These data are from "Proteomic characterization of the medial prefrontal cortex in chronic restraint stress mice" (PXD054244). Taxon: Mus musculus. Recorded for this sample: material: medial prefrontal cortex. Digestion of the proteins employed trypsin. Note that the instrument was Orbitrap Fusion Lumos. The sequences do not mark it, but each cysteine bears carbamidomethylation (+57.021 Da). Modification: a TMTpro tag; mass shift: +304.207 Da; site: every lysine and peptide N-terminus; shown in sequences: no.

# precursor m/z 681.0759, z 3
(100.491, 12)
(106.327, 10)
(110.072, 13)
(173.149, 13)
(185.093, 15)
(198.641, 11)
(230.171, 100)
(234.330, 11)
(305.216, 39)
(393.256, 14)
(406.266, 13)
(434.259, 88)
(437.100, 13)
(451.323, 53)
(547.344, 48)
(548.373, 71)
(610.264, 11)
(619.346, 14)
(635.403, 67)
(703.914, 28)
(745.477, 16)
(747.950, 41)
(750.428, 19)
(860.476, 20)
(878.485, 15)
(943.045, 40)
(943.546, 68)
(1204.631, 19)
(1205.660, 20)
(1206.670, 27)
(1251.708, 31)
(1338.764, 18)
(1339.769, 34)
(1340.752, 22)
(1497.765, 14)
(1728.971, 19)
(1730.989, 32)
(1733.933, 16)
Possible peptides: {"ELPSKQDSPK": "99%"}
Modified residues: only the fixed ones | Chemical formula: C72[13C]21H156N16[15N]6O27 | Intensity explained: 46% | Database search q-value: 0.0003 | Source protein: Protein piccolo (Pclo, Q9QYX7) | Residues: 629-638 | Organism: Mus musculus | Observed mass: 2040.206 Da | Order taken from the database: P3-K5
Fragment matches:
mz,ion
185.093,internal PS
305.216,whole tag
406.266,a1
434.259,b1
451.323,y1
547.344,b2
548.373,y2
635.403,y3
703.914,b7^2+
747.950,y8^2+
750.428,y4
860.476,y5-18
878.485,y5